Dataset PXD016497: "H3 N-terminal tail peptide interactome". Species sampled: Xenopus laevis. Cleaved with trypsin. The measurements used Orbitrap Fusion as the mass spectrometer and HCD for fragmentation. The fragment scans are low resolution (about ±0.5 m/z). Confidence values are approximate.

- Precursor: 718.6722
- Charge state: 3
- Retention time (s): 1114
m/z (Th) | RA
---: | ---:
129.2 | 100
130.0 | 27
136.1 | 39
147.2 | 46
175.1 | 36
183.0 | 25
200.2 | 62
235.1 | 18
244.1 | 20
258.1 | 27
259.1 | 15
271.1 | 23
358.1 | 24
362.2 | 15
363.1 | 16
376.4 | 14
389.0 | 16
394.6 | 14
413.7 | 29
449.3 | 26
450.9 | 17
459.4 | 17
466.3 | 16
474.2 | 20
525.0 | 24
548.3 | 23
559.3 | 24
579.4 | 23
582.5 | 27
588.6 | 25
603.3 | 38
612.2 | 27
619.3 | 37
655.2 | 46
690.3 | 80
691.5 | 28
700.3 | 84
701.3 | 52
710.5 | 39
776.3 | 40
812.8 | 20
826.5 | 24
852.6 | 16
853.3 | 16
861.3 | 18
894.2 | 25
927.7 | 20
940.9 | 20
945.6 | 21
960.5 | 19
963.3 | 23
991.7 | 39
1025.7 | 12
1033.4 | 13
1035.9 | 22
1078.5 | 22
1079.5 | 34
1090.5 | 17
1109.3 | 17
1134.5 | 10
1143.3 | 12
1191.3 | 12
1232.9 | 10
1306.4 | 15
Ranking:
1. AQAYQTGKDISTN(deam)YYSSQK (0.85)
Mods: deamidation on N13 | Formula: C93H140N24O35 | Share of listed intensity explained: 31% | Precursor neutral mass: 2152.995 Da | Order taken from the database: A1-Q2, Q5-I10, T12-N13
Peak annotations: [(147.2, "y1 +K"), (362.2, "y3 +SQ"), (449.3, "y4 +S"), (612.2, "y5 +Y"), (991.7, "y8 +TN(deam)Y"), (1078.5, "y9 +S"), (861.3, "y15^2"), (200.2, "b2 +AQ"), (271.1, "b3 +A"), (582.5, "b11^2"), (690.3, "b13^2 +TN(deam)"), (940.9, "b17^2"), (129.2, "y1-H2O"), (136.1, "immonium Y")]